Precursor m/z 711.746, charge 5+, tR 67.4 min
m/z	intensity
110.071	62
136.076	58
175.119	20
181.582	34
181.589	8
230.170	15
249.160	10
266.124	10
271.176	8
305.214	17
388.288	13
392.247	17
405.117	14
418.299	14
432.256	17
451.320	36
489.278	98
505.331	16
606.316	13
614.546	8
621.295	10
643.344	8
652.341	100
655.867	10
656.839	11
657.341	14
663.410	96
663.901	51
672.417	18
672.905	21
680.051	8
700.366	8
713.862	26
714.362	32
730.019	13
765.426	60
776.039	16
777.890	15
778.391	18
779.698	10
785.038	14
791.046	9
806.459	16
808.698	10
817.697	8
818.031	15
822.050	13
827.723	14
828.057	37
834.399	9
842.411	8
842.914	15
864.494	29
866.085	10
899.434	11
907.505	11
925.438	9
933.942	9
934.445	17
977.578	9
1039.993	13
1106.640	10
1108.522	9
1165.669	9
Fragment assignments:
y1 +R	175.119
y4 +GSI	432.256
y5 +G	489.278
y6 +Y	652.341
y7 +L	765.426
y8 +V	864.494
y9 +I	977.578
b1 +(tmtpro)-S	392.247
b2 +I	505.331
b7 2+	606.316
b8 2+ +T	656.839
b9 2+ +N	713.862
b10 2+ +Q	777.890
b11 2+ +E	842.411
b12 2+ +N	899.434
y2-NH3	271.176
b13-H3PO4 2+	933.942
internal-HQ	266.124
imm H	110.071
imm Y	136.076
intact tag	305.214
b8 2+ M+1	657.341
b9 2+ M+1	714.362
b10 2+ M+1	778.391
b11 2+ M+1	842.914
b13-H3PO4 2+ M+1	934.445
Assignment: (tmtpro)-SIYEREETNQENS(ph)PNHHQIVLYGGSIR (0.99)
Elemental formula: C143[13C]7H234N43[15N]2O53P
Monoisotopic mass: 3553.6912 Da
Protein's organism: Plasmodium falciparum

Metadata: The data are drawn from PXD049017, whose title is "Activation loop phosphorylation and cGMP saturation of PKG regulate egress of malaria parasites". This one is from Plasmodium falciparum 3D7. Protease: trypsin. Instrument: Orbitrap Eclipse, HCD.